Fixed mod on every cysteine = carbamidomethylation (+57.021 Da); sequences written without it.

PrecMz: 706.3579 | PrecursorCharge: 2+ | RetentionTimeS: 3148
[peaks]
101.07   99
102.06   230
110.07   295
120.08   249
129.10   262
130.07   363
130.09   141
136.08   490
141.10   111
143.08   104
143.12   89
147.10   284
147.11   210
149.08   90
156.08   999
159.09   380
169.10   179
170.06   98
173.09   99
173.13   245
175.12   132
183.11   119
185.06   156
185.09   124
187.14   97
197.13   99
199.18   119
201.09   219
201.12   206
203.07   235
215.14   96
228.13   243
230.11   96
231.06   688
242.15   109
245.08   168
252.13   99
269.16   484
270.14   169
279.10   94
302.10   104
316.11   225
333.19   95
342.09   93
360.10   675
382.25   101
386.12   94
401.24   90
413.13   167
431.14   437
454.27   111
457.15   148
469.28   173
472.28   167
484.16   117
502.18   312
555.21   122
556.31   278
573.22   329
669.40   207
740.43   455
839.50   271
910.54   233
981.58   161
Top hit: DDEAAAVALSSLIH (prob. 0.99)
Mods: none
Formula: C60H98N16O23
Precursor error: +1.5 ppm
Explained intensity: 62%
Cleavages seen: 12 of 13
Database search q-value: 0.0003
Protein: X-ray repair cross-complementing protein 5 (XRCC5, P13010)
Observed mass: 1410.701 Da
Order taken from the database: none
Peaks accounted for: y1 at 156.08; y2 at 269.16; y3 at 382.25; y4 at 469.28; y5 at 556.31; y6 at 669.40; y7 at 740.43; y8 at 839.50; y9 at 910.54; y10 at 981.58; b2 at 231.06; b3 at 360.10; b4 at 431.14; b5 at 502.18; b6 at 573.22; b3-18 at 342.09; b4-18 at 413.13; b5-18 at 484.16; b6-18 at 555.21; a2 at 203.07; int AA at 143.08; int EA-28 at 173.09; int LS-28 at 173.13; int LS-18 at 183.11; int EA at 201.09; int LS at 201.12; int AAV at 242.15; int DE at 245.08; int DEA at 316.11; int LSSL at 401.24; E immonium at 102.06; H immonium at 110.07

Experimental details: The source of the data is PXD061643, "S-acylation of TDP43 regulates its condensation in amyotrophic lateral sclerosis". In terms of species, the sample is from Homo sapiens. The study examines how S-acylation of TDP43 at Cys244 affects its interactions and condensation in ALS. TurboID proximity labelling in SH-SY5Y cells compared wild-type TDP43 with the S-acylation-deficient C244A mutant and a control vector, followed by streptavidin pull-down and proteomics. Conditions of this sample: strain: SH-SY5Y; material: cells; genotype: TurboID-TDP43 C244A mutant; extract: streptavidin pull-down. The digest was prepared with trypsin. The measurements used Q Exactive as the mass spectrometer and HCD for fragmentation.